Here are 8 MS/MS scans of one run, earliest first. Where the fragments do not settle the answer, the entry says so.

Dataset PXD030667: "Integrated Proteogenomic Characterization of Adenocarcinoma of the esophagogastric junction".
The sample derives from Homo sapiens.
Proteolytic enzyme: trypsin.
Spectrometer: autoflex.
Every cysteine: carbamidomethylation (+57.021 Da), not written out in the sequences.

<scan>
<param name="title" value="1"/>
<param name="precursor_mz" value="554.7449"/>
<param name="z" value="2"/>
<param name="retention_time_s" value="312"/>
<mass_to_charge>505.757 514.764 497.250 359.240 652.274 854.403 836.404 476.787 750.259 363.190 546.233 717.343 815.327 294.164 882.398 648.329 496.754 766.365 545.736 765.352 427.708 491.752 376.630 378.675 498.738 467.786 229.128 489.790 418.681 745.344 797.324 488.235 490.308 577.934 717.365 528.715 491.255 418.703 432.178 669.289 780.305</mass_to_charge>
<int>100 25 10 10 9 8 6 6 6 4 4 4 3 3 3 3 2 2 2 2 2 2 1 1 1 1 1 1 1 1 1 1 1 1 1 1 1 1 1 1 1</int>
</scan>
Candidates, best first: {"RHS[+79.9663]SSDLAR": "95%"}
Explained peaks: 229.128 -> y2-NH3+, 294.164 -> b2+, 359.240 -> y3+, 363.190 -> b3-H3PO4+, 418.703 -> b8-H3PO4++, 427.708 -> y8-H3PO4++, 432.178 -> b7++, 505.757 -> parent-H3PO4++, 545.736 -> parent-H2O++, 546.233 -> parent-NH3++, 648.329 -> y6+, 652.274 -> b6-H3PO4+, 717.343 -> y7-H3PO4+, 750.259 -> b6+, 765.352 -> b7-H3PO4+, 797.324 -> y7-H2O+, 815.327 -> y7+, 836.404 -> b8-H3PO4+, 854.403 -> y8-H3PO4+

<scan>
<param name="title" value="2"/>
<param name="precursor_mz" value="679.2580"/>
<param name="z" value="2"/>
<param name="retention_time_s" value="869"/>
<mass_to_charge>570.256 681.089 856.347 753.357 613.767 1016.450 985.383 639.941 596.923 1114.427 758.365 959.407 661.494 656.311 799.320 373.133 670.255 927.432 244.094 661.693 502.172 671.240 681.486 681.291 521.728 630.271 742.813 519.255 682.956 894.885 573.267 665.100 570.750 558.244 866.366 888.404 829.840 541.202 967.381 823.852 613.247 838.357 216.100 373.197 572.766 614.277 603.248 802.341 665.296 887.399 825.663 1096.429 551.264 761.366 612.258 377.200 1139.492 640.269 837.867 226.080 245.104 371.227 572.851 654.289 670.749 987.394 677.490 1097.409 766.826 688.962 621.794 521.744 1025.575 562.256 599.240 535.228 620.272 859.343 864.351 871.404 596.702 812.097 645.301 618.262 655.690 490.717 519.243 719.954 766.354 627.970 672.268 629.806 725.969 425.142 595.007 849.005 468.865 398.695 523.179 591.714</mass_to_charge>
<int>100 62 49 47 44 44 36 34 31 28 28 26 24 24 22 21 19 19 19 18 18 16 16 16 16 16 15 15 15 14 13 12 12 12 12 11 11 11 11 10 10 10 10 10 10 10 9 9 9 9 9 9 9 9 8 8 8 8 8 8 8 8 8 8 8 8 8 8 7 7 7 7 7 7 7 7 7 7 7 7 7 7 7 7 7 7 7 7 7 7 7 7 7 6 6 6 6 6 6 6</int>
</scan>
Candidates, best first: {"NEEEGNS[+79.9663]EEIK": "90%"}
Explained peaks: 216.100 -> a2+, 226.080 -> b2-H2O+, 244.094 -> b2+, 371.227 -> y3-H2O+, 373.133 -> b3+, 502.172 -> b4+, 630.271 -> parent-H3PO4++, 670.255 -> parent-H2O++, 670.749 -> parent-NH3++, 758.365 -> y7-H3PO4+, 799.320 -> y6+, 856.347 -> y7+, 887.399 -> y8-H3PO4+, 967.381 -> y8-H2O+, 985.383 -> y8+, 1016.450 -> y9-H3PO4+, 1096.429 -> y9-H2O+, 1097.409 -> y9-NH3+, 1114.427 -> y9+

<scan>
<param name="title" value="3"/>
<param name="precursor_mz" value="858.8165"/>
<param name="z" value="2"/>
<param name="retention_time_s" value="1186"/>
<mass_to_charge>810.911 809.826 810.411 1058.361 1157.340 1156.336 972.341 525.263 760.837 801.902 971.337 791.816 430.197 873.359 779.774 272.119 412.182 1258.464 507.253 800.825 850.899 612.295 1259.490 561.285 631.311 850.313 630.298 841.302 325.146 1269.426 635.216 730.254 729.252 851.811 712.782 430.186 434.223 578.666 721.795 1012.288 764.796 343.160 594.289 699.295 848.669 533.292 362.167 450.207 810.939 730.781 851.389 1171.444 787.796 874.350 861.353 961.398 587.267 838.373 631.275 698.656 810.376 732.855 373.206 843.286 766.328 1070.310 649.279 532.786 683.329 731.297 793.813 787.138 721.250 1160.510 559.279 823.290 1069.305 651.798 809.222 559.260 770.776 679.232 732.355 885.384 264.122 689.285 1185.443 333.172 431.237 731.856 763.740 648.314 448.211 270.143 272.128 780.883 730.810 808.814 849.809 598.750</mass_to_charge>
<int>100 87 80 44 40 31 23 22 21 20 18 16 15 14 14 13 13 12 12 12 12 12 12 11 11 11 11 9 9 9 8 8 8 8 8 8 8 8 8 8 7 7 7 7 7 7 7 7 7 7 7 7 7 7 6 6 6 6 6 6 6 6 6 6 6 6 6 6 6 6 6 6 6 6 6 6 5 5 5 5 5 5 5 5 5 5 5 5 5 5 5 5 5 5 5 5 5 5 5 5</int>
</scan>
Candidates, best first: {"ASTTSLSGS[+79.9663]DS[+79.9663]ETEGK": "90%", "ASTTSLSGS[+79.9663]DSET[+79.9663]EGK": "5%"}
The peaks do not settle the modification site.
Explained peaks, taking the likeliest candidate: 333.172 -> y3+, 343.160 -> b4-H2O+, 430.197 -> b5-H2O+, 434.223 -> y4+, 533.292 -> a6+, 561.285 -> b6+, 578.666 -> y10++, 630.298 -> b7-H2O+, 635.216 -> y11++, 648.314 -> b7+, 729.252 -> y13++, 730.254 -> y6+, 730.781 -> y14-H3PO4++, 770.776 -> y14-H2O++, 779.774 -> y14++, 809.826 -> parent-H3PO4++, 823.290 -> y15++, 849.809 -> parent-H2O++, 971.337 -> y9-H3PO4+, 1012.288 -> y8+, 1058.361 -> y10-H3PO4+, 1069.305 -> y9+, 1070.310 -> y9+ iso1, 1156.336 -> y10+, 1157.340 -> y10+ iso1, 1171.444 -> y11-H3PO4+, 1258.464 -> y12-H3PO4+, 1269.426 -> y11+

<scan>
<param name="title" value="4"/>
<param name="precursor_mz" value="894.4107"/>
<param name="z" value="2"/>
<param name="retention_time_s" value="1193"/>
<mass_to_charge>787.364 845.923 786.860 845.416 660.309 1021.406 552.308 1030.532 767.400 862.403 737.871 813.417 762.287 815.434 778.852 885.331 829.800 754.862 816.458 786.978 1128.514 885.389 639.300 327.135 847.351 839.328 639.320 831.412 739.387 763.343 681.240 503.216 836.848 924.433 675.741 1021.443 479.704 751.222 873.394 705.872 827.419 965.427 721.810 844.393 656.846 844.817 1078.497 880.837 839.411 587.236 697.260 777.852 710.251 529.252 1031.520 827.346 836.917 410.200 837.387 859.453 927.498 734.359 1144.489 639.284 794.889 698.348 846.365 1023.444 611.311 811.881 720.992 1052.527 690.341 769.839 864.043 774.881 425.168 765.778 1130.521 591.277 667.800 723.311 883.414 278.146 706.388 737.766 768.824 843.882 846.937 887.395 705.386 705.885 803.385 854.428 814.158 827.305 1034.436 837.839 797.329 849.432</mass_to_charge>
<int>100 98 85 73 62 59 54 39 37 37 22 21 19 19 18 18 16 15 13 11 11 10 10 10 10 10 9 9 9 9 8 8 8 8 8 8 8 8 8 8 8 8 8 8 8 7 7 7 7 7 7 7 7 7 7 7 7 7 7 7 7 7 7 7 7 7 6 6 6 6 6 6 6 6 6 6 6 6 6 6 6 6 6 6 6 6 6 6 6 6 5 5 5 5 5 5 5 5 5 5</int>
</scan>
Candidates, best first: {"TNPPTQKPPS[+79.9663]PPM[+15.9949]SGR": "99%"}
Explained peaks: 410.200 -> b4+, 552.308 -> int. PPTQK, 611.311 -> a6+, 639.284 -> y11++, 639.300 -> b6+, 660.309 -> y6+, 737.871 -> y14-H3PO4++, 754.862 -> y14-CH4SO++, 767.400 -> b7+, 769.839 -> b14-H2O++, 777.852 -> y14-H2O++, 786.860 -> y14++, 787.364 -> y14++ iso1, 794.889 -> y15-H3PO4++, 811.881 -> y15-CH4SO++, 827.305 -> y7+, 843.882 -> y15++, 845.416 -> parent-H3PO4++, 845.923 -> parent-H3PO4++ iso1, 862.403 -> parent-CH4SO++, 1021.406 -> y9+, 1030.532 -> b10-H3PO4+

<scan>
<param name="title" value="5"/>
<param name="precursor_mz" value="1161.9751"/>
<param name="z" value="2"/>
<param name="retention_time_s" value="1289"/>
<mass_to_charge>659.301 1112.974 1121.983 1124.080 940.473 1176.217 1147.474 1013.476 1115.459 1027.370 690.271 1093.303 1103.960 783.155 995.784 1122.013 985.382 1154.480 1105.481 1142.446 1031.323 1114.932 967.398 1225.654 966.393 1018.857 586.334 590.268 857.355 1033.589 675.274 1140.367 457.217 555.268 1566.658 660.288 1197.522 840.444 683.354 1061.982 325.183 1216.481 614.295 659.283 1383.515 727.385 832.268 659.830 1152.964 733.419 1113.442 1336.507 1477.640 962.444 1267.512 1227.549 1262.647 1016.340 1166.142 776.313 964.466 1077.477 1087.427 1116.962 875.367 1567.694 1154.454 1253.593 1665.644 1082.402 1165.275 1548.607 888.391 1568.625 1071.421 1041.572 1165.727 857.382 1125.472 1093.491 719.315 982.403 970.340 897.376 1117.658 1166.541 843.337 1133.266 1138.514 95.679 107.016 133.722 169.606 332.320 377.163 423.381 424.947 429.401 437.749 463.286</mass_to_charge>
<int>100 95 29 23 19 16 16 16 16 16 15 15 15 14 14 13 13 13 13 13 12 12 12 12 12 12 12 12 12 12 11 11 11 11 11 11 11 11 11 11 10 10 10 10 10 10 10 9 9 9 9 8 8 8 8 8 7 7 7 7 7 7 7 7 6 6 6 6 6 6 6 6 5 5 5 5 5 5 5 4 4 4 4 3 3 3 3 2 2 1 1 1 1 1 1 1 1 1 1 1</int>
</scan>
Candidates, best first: {"RGPAETAAADS[+79.9663]EPDTDPEEER": "90%"}
Explained peaks: 659.301 -> y5+, 683.354 -> b7+, 857.355 -> y7-H2O+, 875.367 -> y7+, 1112.974 -> parent-H3PO4++, 1138.514 -> b12-H3PO4+, 1152.964 -> parent-H2O++, 1216.481 -> y10+, 1383.515 -> y11+, 1566.658 -> b16-H3PO4+

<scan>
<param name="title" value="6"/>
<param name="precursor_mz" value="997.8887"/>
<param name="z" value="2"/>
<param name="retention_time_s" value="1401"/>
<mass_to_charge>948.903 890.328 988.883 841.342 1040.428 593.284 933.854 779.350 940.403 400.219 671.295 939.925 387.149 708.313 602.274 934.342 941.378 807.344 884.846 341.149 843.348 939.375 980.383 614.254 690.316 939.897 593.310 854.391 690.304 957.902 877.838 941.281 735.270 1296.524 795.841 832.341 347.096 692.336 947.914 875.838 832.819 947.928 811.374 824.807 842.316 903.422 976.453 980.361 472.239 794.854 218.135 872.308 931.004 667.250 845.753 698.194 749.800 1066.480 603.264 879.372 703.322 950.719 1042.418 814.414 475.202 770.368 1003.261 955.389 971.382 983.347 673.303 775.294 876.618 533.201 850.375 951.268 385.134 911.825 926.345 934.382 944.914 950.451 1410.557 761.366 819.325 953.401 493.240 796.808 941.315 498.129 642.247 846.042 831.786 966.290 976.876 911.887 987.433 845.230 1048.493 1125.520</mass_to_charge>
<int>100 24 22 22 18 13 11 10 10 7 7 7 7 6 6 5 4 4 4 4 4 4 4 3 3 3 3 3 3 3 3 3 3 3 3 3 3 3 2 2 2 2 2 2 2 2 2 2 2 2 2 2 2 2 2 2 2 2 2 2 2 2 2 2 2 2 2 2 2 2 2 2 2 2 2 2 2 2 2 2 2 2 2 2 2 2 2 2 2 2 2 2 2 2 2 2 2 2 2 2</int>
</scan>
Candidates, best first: {"KSPSSDS[+79.9663]WTCADTSTER": "98%"}
Explained peaks: 387.149 -> int. PSSD, 400.219 -> b4+, 593.284 -> y5+, 602.274 -> b6+, 671.295 -> b7-H3PO4+, 690.304 -> y6-H2O+, 708.313 -> y6+, 779.350 -> y7+, 841.342 -> y15-H3PO4++, 884.846 -> y16-H3PO4++, 890.328 -> y15++, 933.854 -> y16++, 939.375 -> y8+, 948.903 -> parent-H3PO4++, 988.883 -> parent-H2O++, 1040.428 -> y9+, 1410.557 -> y12-H3PO4+

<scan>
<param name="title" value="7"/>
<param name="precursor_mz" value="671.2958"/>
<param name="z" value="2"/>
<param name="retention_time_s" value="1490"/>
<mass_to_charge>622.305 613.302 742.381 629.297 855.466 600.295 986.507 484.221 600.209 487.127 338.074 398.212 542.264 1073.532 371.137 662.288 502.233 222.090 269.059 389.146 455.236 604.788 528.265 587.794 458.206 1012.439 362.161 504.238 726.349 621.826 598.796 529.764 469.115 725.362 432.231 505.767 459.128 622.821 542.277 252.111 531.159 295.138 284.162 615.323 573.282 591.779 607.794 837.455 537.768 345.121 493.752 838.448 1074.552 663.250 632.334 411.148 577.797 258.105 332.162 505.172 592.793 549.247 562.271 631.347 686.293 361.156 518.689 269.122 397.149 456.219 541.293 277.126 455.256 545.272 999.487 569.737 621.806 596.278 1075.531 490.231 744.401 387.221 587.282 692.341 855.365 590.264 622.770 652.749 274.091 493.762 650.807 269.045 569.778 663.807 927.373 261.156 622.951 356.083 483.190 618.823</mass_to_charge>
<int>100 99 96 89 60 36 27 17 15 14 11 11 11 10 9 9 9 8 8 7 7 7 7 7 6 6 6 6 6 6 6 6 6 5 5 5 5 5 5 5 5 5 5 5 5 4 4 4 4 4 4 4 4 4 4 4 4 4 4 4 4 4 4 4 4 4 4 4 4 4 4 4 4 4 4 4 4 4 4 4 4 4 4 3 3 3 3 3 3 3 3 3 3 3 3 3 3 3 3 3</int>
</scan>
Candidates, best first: {"S[+79.9663]TSMLISSGHNK": "90%"}
Explained peaks: 258.105 -> b3-H3PO4+, 261.156 -> y2+, 269.059 -> b2+, 332.162 -> int. SML, 338.074 -> b3-H2O+, 356.083 -> b3+, 389.146 -> b4-H3PO4+, 398.212 -> y3+, 455.236 -> y4+, 459.128 -> a4+, 469.115 -> b4-H2O+, 487.127 -> b4+, 493.762 -> y9++, 502.233 -> b5-H3PO4+, 528.265 -> y10-H2O++, 542.264 -> y5+, 549.247 -> b11-H3PO4++, 587.794 -> y11++, 600.209 -> b5+, 615.323 -> b6-H3PO4+, 622.305 -> parent-H3PO4++, 629.297 -> y6+, 662.288 -> parent-H2O++, 725.362 -> y7-NH3+, 742.381 -> y7+, 837.455 -> y8-H2O+, 838.448 -> y8-NH3+, 855.466 -> y8+, 986.507 -> y9+, 1073.532 -> y10+

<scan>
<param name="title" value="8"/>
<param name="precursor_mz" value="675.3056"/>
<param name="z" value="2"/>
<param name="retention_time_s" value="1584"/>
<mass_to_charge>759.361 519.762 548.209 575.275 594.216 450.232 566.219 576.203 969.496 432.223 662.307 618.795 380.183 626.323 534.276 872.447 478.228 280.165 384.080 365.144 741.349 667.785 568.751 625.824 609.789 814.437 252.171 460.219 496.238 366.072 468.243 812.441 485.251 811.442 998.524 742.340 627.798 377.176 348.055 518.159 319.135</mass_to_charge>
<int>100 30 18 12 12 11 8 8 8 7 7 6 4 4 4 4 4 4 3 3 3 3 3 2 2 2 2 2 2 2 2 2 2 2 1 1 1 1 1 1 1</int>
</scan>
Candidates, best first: {"SPS[+79.9663]PSPTSPGSLR": "70%", "S[+79.9663]PSPSPTSPGSLR": "10%", "SPSPS[+79.9663]PTSPGSLR": "5%"}
The peaks do not settle the modification site.
Explained peaks, taking the likeliest candidate: 518.159 -> b5-H2O+, 534.276 -> y11-H3PO4++, 626.323 -> parent-H3PO4++, 814.437 -> y8+, 998.524 -> y10+